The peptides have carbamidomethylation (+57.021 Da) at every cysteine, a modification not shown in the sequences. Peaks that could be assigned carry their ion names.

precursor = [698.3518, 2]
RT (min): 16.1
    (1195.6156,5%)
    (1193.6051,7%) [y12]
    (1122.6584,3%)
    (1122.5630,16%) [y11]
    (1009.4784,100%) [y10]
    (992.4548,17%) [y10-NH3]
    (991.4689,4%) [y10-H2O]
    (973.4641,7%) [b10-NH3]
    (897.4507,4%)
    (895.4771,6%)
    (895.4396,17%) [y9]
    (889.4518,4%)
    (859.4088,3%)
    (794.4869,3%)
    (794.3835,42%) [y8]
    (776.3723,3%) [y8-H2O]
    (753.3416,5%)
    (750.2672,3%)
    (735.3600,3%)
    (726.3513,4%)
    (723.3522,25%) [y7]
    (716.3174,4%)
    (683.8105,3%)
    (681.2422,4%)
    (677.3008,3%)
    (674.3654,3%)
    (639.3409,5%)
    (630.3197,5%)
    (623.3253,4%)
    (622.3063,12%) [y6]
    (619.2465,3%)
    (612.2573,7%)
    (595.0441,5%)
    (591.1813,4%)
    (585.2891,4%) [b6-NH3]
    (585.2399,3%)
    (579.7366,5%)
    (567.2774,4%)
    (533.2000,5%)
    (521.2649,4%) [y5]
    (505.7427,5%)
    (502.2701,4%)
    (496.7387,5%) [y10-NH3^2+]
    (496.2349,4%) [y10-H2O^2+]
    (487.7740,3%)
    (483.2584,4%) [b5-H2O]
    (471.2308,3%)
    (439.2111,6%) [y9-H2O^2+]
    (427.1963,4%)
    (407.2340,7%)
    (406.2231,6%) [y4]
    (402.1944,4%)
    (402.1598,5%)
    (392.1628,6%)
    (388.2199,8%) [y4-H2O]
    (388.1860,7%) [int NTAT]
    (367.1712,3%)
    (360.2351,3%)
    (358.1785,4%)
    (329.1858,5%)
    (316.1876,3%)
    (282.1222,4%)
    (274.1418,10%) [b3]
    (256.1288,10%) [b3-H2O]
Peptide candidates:
- TTAINTATTDTGTK (confidence 99%)
Chemical formula: C56H98N16O25 | Calculated monoisotopic mass: 1394.6889 Da | Mass error: +0.1 ppm | Matched intensity: 64% | Bond coverage: 9 of 13 | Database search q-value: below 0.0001 | Order taken from the database: T11-K14

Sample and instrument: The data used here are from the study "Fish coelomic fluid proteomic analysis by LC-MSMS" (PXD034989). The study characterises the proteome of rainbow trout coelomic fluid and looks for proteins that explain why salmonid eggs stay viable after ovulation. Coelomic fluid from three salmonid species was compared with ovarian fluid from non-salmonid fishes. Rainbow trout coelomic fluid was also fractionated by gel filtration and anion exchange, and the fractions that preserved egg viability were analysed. Proteolysis: trypsin. The data come from timsTOF Pro.